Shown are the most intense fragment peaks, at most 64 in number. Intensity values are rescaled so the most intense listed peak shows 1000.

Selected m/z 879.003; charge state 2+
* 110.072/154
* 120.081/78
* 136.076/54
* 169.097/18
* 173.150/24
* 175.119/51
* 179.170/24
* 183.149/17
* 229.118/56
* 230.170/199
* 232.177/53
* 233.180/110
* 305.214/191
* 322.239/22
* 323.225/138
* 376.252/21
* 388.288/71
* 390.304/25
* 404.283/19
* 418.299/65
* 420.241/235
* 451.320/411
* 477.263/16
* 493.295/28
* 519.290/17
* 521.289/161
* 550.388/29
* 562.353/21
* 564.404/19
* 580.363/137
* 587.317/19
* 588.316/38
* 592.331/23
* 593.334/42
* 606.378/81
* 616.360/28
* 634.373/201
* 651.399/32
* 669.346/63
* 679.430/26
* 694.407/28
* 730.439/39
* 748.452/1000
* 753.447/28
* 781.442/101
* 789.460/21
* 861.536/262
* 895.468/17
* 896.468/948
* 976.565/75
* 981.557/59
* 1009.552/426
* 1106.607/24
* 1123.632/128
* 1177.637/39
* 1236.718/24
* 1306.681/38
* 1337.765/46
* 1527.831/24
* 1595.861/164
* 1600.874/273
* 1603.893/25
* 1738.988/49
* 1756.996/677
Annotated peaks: 451.320 (y1), 580.363 (y2), 651.399 (y3), 748.452 (y4), 861.536 (y5), 976.565 (y6), 1123.632 (y7), 1236.718 (y8), 1337.765 (y9), 420.241 (b1), 521.289 (b2), 634.373 (b3), 781.442 (b4), 896.468 (b5), 1009.552 (b6), 1106.607 (b7), 1177.637 (b8), 1306.681 (b9), 562.353 (y2-H2O), 730.439 (y4-H2O), 616.360 (b3-H2O), 493.295 (a2), 606.378 (a3), 753.447 (a4), 981.557 (a6), 1756.996 (parent), 169.097 (PA internal), 229.118 (DI internal), 120.081 (immonium F), 305.214 (tag ion)
Leading candidate: [+304.2071]-DTIFDIPAEK[+304.2071]
Posterior probability: 99%
Mods: a TMTpro tag on the N-terminus and a TMTpro tag on K10
Chemical formula: C68[13C]14H131N13[15N]4O24
Bonds covered: 9 of 9
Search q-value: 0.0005
Species: Python bivittatus
Neutral mass: 1755.991 Da

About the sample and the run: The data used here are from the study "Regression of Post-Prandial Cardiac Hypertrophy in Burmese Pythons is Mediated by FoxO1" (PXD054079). Biological source: Python bivittatus. Sample details: material: heart ventricle tissue; mixed: pooled feeding timepoints (TMT multiplex). Proteins were subjected to digestion with trypsin. MS/MS acquired on Q Exactive HF-X. Fragments with a clear isotope pattern were recalculated as singly charged ions.